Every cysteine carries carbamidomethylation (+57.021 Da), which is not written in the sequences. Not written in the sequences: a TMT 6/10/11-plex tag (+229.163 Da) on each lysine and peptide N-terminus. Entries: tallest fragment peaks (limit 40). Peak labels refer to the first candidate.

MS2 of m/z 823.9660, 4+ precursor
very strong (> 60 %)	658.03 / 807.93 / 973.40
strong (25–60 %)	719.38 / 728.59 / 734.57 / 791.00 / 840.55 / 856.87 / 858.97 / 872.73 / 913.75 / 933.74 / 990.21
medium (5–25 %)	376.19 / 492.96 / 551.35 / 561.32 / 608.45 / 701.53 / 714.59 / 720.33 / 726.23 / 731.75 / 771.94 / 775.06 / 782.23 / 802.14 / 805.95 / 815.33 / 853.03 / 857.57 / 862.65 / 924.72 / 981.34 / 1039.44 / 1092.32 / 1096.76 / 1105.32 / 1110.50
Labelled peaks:
- y1 +K, 376.19
- y3 +NA, 561.32
- y7, 1039.44
- y8 +A, 1110.50
- y9^2+ +K, 734.57
- y10^2+ +I, 791.00
- y11^2+ +V, 840.55
- y13^2+ +DA, 933.74
- y14^2+ +L, 990.21
- y16^2+ +NV, 1096.76
- y20^3+, 858.97
- b5, 719.38
- b10^2+, 608.45
- b11^2+ +V, 658.03
- b12^2+ +L, 714.59
- b13^2+ +D, 771.94
- b14^2+ +A, 807.93
- b15^2+ +V, 856.87
- b16^2+ +I, 913.75
- b17^2+ +K, 1092.32
- b5 13C, 720.33
Top hit: FAASIPSVVNVLDAVIKADDTM[Oxidation]NAK, 99%
Chemical formula: C138[13C]12H249N32[15N]3O44S | Explained intensity: 63% | Cleavages seen: 13 of 24 | Protein match: Importin subunit beta-4 (KAP123, P40069) | Location: 208-232 | Taxon: Saccharomyces cerevisiae | Stretches of unproven order: F1-I5, P6-V9, D19-M22, N23-A24

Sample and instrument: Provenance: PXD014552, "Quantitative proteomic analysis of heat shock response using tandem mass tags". Sample source (organism): Saccharomyces cerevisiae. Recorded for this sample: run type: fraction series; method: TMT 2-plex, multinotch SPS-MS3, Orbitrap Fusion; fraction: super-fraction 7. The fragment scans are low resolution (about ±0.5 m/z).